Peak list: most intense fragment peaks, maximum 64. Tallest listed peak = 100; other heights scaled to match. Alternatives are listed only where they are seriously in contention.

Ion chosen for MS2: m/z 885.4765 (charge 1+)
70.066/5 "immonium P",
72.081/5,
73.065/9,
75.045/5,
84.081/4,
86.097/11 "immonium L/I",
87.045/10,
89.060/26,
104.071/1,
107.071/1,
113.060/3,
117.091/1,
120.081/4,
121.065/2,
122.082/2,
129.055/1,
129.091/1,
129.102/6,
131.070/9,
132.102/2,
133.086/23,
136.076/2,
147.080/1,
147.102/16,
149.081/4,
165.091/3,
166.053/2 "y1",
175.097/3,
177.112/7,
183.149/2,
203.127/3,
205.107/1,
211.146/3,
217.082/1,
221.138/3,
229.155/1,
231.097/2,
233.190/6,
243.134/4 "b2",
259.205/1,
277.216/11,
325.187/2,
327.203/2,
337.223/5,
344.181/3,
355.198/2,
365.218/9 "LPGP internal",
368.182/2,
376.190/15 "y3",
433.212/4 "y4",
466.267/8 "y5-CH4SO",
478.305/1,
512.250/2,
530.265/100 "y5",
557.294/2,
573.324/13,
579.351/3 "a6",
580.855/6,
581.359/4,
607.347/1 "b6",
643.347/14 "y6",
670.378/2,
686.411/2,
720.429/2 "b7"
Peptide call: LELPGPLM(ox) (0.99)
PTMs: oxidation on M8; Monoisotopic mass: 884.4677 Da; Error: +1.7 ppm; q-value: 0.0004; Source protein: Protein SON (SON, P18583); Organism: Homo sapiens; Measured neutral mass: 884.469 Da; Order not fixed by the main ion series: L1-E2

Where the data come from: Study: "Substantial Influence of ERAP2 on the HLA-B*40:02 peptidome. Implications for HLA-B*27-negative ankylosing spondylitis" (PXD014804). Sample origin: Homo sapiens. Conditions of this sample: strain: HMy2.C1R transfected with HLA-B*40:02; material: B lymphoblastoid cells; extract: HLA class I-bound peptides (W6/32 immunoaffinity, acid elution). These peptides were analyzed without prior protease digestion. Measured on Q Exactive (HCD).